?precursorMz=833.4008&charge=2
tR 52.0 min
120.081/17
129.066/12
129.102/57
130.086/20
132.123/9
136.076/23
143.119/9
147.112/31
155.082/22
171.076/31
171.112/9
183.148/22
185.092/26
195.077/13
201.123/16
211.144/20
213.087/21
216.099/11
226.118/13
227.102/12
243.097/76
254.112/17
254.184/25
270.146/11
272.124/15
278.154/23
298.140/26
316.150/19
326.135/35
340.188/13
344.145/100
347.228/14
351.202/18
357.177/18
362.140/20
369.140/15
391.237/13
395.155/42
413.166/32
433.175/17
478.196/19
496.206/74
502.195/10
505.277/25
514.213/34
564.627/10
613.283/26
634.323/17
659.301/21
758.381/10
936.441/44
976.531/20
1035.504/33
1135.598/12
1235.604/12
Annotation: y1-18 (129.102) | y1-17 (130.086) | y1 (147.112) | int TV (201.123) | int NT (216.099) | b2 (243.097) | y2 (278.154) | a3 (316.150) | b3-18 (326.135) | b3 (344.145) | int ENL (357.177) | y3 (391.237) | b4-18 (413.166) | y4 (505.277) | b5-18 (514.213) | b6-18 (613.283) | y5 (634.323) | y8 (936.441) | y9 (1035.504)
Proposed peptide: (ac)-AETSTVVSNTENLMK (99%)
Modifications: acetylation on the N-terminus; Molecular formula: C68H116N18O28S; Calculated monoisotopic mass: 1664.7927 Da; Intensity explained: 48%; Backbone bonds with an ion: 9 of 14; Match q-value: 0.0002

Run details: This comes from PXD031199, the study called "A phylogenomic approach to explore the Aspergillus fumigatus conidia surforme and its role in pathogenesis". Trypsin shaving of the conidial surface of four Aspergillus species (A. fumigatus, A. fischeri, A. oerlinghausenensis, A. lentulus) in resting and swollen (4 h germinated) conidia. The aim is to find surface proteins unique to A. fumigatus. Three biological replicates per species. The sample: material: conidial surface peptides (trypsin shaving); medium: potato dextrose agar. Protease for the digest: trypsin. Instrument = Q Exactive HF.